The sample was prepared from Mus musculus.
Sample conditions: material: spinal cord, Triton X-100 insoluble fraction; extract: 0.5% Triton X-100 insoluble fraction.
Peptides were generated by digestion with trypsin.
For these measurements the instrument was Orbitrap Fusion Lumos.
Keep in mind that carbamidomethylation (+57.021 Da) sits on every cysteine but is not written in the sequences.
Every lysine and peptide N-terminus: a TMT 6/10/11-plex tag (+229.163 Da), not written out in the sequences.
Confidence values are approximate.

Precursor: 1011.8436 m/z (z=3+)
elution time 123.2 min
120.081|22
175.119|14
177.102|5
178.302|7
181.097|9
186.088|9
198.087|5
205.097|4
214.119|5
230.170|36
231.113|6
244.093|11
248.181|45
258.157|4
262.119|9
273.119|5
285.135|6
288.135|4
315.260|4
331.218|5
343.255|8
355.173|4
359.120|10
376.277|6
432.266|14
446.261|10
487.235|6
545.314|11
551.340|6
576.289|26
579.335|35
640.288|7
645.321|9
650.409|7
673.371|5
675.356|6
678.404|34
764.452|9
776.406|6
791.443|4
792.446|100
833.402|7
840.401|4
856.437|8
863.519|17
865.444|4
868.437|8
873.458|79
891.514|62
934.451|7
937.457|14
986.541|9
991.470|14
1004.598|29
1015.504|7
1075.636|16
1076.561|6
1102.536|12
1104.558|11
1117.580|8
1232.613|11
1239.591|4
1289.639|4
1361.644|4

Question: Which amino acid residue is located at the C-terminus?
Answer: Arginine [R].

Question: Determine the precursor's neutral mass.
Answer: The expression (m/z − 1.00728) × 3 evaluates to 3032.509 Da.

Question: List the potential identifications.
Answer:
  TTFVNVIASGQFNEDMIPTVGFNM(+15.99)R [99%]

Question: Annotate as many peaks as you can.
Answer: 120.081 (immonium F) | 175.119 (y1) | 177.102 (internal GF-CO) | 186.088 (internal GQ) | 205.097 (internal GF) | 214.119 (internal VN) | 230.170 (tag ion) | 244.093 (internal NE) | 258.157 (y2-CH4SO) | 262.119 (internal FN) | 273.119 (internal SGQ) | 331.218 (b1) | 359.120 (internal NED) | 432.266 (b2) | 551.340 (a3) | 576.289 (y5-CH4SO) | 579.335 (b3) | 640.288 (y5) | 650.409 (a4) | 675.356 (y6-CH4SO) | 678.404 (b4) | 764.452 (a5) | 776.406 (y7-CH4SO) | 792.446 (b5) | 840.401 (y7) | 863.519 (a6) | 873.458 (y8-CH4SO) | 891.514 (b6) | 937.457 (y8) | 986.541 (y9-CH4SO) | 1004.598 (b7) | 1075.636 (b8) | 1117.580 (y10-CH4SO) | 1232.613 (y11-CH4SO)

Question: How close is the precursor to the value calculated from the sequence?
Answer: The calculated m/z equals 1011.8386; accordingly, the error equals +5.0 ppm.

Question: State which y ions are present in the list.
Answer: y1, y5, y7 and y8.

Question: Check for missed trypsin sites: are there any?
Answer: Zero missed sites.

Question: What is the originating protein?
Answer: ADP-ribosylation factor-like protein 8A (Arl8a, Q8VEH3), residues 34 to 58.